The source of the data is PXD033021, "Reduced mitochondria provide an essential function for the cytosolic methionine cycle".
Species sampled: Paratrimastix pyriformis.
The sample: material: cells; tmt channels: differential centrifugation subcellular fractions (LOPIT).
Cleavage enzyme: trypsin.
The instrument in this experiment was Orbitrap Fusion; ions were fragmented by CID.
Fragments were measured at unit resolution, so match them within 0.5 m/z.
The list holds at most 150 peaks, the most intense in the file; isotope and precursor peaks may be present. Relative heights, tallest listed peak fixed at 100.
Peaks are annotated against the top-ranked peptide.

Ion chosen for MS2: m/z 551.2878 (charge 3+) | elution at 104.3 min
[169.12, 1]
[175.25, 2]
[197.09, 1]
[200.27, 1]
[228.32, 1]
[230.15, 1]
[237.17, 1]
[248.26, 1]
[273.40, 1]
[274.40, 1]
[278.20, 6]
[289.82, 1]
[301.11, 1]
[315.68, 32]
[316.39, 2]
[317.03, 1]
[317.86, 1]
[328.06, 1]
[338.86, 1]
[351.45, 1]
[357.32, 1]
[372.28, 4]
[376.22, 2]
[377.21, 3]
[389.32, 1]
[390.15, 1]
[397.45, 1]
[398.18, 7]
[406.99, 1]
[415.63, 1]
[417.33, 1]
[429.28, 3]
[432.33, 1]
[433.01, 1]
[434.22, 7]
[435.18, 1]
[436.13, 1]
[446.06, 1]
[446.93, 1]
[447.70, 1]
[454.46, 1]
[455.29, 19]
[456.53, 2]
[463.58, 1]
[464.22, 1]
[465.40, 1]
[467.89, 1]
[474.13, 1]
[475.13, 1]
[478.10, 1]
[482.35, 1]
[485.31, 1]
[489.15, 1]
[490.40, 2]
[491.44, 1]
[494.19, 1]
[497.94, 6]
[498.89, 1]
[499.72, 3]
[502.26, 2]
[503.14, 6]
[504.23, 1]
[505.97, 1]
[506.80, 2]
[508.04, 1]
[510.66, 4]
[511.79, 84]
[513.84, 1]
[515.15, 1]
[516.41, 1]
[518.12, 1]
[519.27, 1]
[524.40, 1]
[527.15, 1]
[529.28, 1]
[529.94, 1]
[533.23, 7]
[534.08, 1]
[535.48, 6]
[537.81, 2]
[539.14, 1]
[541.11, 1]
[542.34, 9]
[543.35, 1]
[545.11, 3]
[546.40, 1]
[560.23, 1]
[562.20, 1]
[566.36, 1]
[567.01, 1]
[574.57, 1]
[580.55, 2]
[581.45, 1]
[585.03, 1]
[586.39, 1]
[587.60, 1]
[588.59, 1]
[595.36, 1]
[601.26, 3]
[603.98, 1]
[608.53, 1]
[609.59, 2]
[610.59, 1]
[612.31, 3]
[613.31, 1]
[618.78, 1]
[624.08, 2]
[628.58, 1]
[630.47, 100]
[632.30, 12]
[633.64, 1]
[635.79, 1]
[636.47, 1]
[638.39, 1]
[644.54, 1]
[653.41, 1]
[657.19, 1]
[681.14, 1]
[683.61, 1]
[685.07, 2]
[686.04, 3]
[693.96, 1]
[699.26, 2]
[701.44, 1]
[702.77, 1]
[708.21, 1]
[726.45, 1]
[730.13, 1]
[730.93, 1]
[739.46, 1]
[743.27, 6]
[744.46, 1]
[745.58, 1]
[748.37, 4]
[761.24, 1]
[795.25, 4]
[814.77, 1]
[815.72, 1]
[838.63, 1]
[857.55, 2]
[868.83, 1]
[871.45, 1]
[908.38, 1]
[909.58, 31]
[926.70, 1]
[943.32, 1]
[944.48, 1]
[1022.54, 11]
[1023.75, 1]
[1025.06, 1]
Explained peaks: 175.25 (y1), 315.68 (y5++), 372.28 (y6++), 429.28 (y7++), 434.22 (y3), 435.18 (y3 13C), 455.29 (b6++), 510.66 (y8++), 511.79 (b7++), 533.23 (y4), 534.08 (y4 13C), 612.31 (y5-H2O), 613.31 (y5-H2O 13C), 630.47 (y5), 632.30 (b4), 743.27 (y6), 744.46 (y6 13C), 795.25 (b5), 857.55 (y7), 909.58 (b6), 1022.54 (b7)
Plausible peptides:
- [TMT6plex]-AMAEYNLPVC[Carbamidomethyl]VR: 99%
Formula: C69[13C]4H119N18[15N]O20S2
Error: -0.5 ppm
Explained intensity: 66%